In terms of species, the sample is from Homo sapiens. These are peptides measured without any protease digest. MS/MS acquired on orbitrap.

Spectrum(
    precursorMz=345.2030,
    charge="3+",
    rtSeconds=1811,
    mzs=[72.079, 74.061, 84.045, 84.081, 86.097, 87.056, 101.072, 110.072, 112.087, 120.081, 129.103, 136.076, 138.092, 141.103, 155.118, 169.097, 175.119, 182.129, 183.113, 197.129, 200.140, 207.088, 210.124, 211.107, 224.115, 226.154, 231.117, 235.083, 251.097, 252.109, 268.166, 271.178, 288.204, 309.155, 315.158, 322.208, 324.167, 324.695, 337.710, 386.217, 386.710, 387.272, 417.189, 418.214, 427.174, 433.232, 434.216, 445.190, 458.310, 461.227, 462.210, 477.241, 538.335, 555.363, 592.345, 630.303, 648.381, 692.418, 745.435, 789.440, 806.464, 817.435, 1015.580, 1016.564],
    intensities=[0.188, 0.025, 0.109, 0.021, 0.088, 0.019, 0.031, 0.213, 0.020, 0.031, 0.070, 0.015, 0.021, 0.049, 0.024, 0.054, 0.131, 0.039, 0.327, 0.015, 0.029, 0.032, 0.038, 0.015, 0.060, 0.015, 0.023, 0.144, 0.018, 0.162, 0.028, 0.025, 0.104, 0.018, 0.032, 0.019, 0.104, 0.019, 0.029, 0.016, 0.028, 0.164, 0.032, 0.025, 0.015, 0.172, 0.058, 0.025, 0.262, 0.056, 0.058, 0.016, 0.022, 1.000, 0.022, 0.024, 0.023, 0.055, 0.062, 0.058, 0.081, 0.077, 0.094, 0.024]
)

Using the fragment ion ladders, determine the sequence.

Neutral mass 1032.587 Da (precursor m/z 345.2030, 3+).

y ions: C-terminus first, starting mass water plus a proton (19.018):
y1 175.119: +156.101 = R
y2 288.204: +113.085 = L/I
y3 387.272: +99.068 = V
y4 458.310: +71.038 = A
y5 555.363: +97.053 = P
y6 692.418: +137.055 = H
y7 806.464: +114.046 = N
The last y ion falls 227.13 short of MH+, which corresponds to a gap consistent with A + R, or L/I + N, or Q + V

Sequence with mass gaps: (227.13 Da)NHPAVLR. Any L could be I.

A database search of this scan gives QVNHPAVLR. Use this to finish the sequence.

Gap 227.13 -> QV (227.127)
The peptide's calculated mass is 1032.583 Da.

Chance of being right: 99%
Peak identities:
72.079,imm V
84.045,imm Q-NH3
86.097,imm L/I
87.056,imm N
101.072,a1+
110.072,imm H
112.087,imm R-NH3
141.103,int. PA-CO
169.097,int. PA
175.119,y1+
200.140,a2+
210.124,b2-H2O+
211.107,b2-NH3+
224.115,int. NH-CO
231.117,b4-H2O++
252.109,int. NH
268.166,int. PAV
271.178,y2-NH3+
288.204,y2+
315.158,b6-H2O++
324.167,b6++
387.272,y3+
458.310,y4+
461.227,b4-H2O+
462.210,b4-NH3+
538.335,y5-NH3+
555.363,y5+
630.303,b6-NH3+
692.418,y6+
789.440,y7-NH3+
806.464,y7+